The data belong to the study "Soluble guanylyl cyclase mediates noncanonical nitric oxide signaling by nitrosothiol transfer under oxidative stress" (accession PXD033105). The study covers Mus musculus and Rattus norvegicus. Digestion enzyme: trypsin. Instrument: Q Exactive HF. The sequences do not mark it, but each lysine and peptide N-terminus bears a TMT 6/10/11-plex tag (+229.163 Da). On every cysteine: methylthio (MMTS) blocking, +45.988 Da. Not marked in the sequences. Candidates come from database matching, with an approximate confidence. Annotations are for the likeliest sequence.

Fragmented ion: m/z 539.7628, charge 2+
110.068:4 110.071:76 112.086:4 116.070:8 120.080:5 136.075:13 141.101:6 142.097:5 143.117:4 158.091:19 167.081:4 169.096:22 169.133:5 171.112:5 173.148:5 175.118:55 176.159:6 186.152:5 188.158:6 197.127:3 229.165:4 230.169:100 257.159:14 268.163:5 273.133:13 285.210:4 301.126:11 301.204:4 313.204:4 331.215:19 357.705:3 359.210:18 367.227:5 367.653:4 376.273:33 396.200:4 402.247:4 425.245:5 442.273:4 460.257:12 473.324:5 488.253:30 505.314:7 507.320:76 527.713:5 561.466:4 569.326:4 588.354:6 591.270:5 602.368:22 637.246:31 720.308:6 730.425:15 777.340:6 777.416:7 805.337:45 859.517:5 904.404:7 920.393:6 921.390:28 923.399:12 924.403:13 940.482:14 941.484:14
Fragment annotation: 175.118 = y1, 442.273 = y4, 591.270 = y5, 720.308 = y6, 359.210 = b1, 488.253 = b2, 637.246 = b3, 805.337 = b5, 904.404 = b6, 158.091 = y1-NH3, 257.159 = y2-NH3, 425.245 = y4-NH3, 331.215 = a1, 460.257 = a2, 777.340 = a5, 268.163 = int PAV, 112.086 = imm(R-NH3), 230.169 = cleaved tag
Matches: {"EECPAVR": "very likely"}
Calculated monoisotopic mass: 1077.5150 Da | Bond coverage: 5 of 6 | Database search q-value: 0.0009 | Measured neutral mass: 1077.511 Da | Residues the ladder does not order: P4-A5